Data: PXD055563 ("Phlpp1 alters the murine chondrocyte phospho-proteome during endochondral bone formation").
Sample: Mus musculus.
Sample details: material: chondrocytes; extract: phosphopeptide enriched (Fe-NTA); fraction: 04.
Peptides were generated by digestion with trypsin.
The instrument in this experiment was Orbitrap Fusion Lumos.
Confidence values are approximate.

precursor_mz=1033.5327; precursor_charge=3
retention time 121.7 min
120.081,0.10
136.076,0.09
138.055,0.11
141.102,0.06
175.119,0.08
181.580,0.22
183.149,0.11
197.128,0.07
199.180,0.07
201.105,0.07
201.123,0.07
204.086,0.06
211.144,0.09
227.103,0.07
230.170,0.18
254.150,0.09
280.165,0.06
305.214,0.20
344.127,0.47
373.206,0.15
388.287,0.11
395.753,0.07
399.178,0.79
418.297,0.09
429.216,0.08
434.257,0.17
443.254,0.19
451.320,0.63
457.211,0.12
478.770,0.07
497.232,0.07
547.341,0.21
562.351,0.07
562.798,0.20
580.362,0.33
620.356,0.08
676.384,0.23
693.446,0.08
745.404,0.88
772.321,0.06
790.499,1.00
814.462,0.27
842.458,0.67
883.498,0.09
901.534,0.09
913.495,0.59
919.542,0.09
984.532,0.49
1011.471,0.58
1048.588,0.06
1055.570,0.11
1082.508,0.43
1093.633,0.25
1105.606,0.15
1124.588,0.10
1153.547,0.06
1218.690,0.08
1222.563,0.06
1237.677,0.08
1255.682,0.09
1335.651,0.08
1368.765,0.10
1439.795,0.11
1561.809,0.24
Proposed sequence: [+304.2071]-ELES[+79.9663]PAAASLLAPMDLGEEPLEK[+304.2071] [secure, 99%]
Matched intensity: 69% | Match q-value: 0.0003 | Species: Mus musculus
Peak identities:
mz,ion
183.149,internal PL-CO
201.123,internal SL
211.144,internal PL
227.103,internal EP
305.214,intact tag
344.127,internal PMD
395.753,y4++
434.257,b1
451.320,y1
457.211,internal PMDL
547.341,b2
562.351,y2-H2O
580.362,y2
676.384,b3
693.446,y3
745.404,b4-H3PO4
790.499,y4
842.458,b5-H3PO4
901.534,y5-H2O
913.495,b6-H3PO4
919.542,y5
984.532,b7-H3PO4
1011.471,b6
1048.588,y6
1055.570,b8-H3PO4
1082.508,b7
1105.606,y7
1153.547,b8
1218.690,y8
1222.563,b9-H2O
1255.682,b10-H3PO4
1335.651,b10-H2O
1368.765,b11-H3PO4
1439.795,b12-H3PO4
1561.809,y11